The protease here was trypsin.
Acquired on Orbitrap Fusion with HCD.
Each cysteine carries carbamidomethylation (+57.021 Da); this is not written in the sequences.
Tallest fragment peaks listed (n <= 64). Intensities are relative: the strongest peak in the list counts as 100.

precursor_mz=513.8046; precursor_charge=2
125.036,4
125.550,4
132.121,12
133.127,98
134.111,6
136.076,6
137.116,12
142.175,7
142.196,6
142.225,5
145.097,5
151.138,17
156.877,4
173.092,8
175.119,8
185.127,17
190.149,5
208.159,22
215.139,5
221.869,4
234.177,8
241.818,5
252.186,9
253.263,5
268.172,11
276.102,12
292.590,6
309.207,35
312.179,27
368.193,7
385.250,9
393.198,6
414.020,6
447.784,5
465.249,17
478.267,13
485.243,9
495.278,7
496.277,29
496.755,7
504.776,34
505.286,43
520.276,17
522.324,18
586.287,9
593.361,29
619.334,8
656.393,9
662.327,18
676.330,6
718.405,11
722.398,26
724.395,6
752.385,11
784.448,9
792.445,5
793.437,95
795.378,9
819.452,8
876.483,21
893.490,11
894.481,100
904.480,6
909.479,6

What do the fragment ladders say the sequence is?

From precursor m/z 513.8046 and charge 2+, the neutral mass comes to 1025.595 Da.

y series | from C-terminus | start H2O + H+ (19.018):
y1 151.138: +132.120 = K(+4.03)
y2 208.159: +57.021 = G
y3 309.207: +101.048 = T
y 522.324: +213.117 = a gap that fits G + R, or N + V (order open)
y 593.361: +71.037 = A
y 722.398: +129.037 = E
y 793.437: +71.039 = A
y 894.481: +101.044 = T
Intact peptide (MH+) less the final y ion: 132.12 = K(+4.03)

The b ions, taken from the N-terminus, build up from a proton (1.007):
b 234.177: +233.170 = residues not identified by this step
b 505.286: +271.109 = a gap that fits D + R (order open)
b 619.334: +114.048 = possibly N, or G + G
b 718.405: +99.071 = V
b 819.452: +101.047 = T
b 876.483: +57.031 = G
Gap from the last b ion to MH+ - H2O: 132.11 = K(+4.03)

Together the steps give K[Label:2H(4)]TAEA<114.048>VTGK[Label:2H(4)], with each open stretch written as its mass.

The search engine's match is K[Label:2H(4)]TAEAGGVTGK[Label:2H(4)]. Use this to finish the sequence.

- GG: calculated 114.043, observed 114.048
The whole peptide comes to 1025.596 Da, against 1025.595 measured.

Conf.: confident
Explained peaks:
* 894.481 = y10
* 133.127 = y1-H2O
* 793.437 = y9
* 505.286 = b5
* 309.207 = y3
* 593.361 = y7
* 722.398 = y8
* 208.159 = y2
* 876.483 = b10
* 522.324 = y6
* 151.138 = y1
* 718.405 = b8
* 234.177 = b2
* 173.092 = int(TA)
* 819.452 = b9
* 619.334 = b7
* 134.111 = y1-NH3
* 190.149 = y2-H2O
* 145.097 = int(TA-CO)